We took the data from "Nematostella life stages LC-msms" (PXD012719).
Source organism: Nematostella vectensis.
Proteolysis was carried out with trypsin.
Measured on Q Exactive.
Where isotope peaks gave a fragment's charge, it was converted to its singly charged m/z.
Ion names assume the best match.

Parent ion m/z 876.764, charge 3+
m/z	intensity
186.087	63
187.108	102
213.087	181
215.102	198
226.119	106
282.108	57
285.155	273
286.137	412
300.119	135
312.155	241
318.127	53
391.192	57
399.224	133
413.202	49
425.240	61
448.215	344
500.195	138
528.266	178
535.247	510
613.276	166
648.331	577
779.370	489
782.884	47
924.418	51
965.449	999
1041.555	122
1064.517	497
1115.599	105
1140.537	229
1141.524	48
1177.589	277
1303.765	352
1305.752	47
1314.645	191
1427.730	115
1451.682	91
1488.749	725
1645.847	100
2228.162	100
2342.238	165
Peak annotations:
- y3, 391.19
- y4, 448.22
- y5, 535.25
- y6, 648.33
- y7, 779.37
- y8, 965.45
- y9, 1064.52
- y10, 1177.59
- y13, 1488.75
- b2, 215.10
- b3, 286.14
- b4, 399.22
- b5, 528.27
- b10, 1140.54
- b13, 1451.68
- a2, 187.11
- parent(2+), 1314.65
- int PD, 213.09
- int PQ, 226.12
- int PDV, 312.16
- int WM, 318.13
- int IPDV, 425.24
- int PQNC[Carbamidomethyl], 500.20
- int PQNC[Carbamidomethyl]I, 613.28
Peptide candidates:
1. DVAIEPQNC[Carbamidomethyl]IPDVIVWMISGSER: 0.99
Mods: carbamidomethylation on C9; Formula: C114H182N30O37S2; Calculated mass: 2627.2724 Da; Intensity explained: 79%; Bonds covered: 13 of 22; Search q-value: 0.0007; From protein: C2 domain-containing protein (NEMVEDRAFT_v1g98802, A7RZG6); Position in protein: 569-591; Neutral mass: 2627.270 Da